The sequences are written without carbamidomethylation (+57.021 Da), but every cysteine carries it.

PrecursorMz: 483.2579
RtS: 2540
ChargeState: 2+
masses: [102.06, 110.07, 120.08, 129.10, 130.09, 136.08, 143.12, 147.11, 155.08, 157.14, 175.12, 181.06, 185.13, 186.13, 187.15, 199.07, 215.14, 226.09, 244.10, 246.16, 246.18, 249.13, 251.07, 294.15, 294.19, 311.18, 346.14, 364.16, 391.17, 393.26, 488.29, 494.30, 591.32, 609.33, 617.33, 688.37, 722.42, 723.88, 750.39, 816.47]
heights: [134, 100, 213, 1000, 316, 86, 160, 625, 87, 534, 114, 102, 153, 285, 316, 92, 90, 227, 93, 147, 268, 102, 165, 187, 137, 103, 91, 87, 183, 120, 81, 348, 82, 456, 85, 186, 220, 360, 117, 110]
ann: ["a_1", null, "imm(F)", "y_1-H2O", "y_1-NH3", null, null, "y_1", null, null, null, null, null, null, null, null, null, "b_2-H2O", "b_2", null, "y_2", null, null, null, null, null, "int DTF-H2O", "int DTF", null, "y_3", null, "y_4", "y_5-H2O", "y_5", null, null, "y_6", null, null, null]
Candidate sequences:
1. ENLDTFVK, probability 99%
Modifications: none
Formula: C43H68N10O15
Calculated monoisotopic mass: 964.4866 Da
Explained intensity: 51%
Backbone bonds with an ion: 6 of 7
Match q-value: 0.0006
Species: Brochothrix thermosphacta

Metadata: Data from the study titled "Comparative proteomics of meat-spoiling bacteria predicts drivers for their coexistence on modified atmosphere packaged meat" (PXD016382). Experimental condition: material: bacterial cells; medium: meat simulation medium; time: exponential growth phase. Peptides were produced with trypsin as the protease. Mass spectrometer: Q Exactive HF-X. Fragmentation method: HCD.